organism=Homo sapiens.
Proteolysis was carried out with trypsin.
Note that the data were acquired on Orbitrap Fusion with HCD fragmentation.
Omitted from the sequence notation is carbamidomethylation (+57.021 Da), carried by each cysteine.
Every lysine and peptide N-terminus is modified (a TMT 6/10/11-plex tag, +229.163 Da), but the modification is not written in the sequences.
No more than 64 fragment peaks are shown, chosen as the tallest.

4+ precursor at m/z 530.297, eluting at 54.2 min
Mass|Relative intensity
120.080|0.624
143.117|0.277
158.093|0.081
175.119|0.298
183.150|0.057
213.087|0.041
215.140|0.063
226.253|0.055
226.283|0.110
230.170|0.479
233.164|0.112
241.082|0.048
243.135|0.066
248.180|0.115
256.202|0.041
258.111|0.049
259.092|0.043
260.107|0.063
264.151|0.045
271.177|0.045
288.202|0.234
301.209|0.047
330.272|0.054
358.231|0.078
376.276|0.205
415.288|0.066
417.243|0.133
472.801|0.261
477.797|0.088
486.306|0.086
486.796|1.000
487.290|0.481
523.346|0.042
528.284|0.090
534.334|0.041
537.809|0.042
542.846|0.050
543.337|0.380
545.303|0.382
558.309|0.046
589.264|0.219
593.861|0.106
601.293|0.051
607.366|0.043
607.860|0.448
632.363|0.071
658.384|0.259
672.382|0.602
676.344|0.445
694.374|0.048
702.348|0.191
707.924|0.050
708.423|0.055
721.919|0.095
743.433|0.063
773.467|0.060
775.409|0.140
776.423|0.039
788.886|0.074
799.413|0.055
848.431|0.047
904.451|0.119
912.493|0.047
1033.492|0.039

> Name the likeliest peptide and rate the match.
AGEAGKLEEVMQELR, probability 99%

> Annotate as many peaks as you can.
158.09 -> y1-NH3, 175.12 -> y1, 215.14 -> internal-LE-CO, 230.17 -> cleaved tag, 241.08 -> internal-EE-H2O, 243.14 -> internal-LE, 259.09 -> internal-EE, 260.11 -> internal-MQ, 264.15 -> y4-H2O^2, 271.18 -> y2-NH3, 288.20 -> y2, 301.21 -> b1, 358.23 -> b2, 415.29 -> internal-GK, 417.24 -> y3, 477.80 -> b6-H2O^2, 486.80 -> b6^2, 528.28 -> y4-NH3, 534.33 -> b7-H2O^2, 543.34 -> b7^2, 545.30 -> y4, 558.31 -> b4, 607.86 -> b8^2, 672.38 -> b9^2, 676.34 -> y5, 721.92 -> b10^2, 775.41 -> y6, 904.45 -> y7, 1033.49 -> y8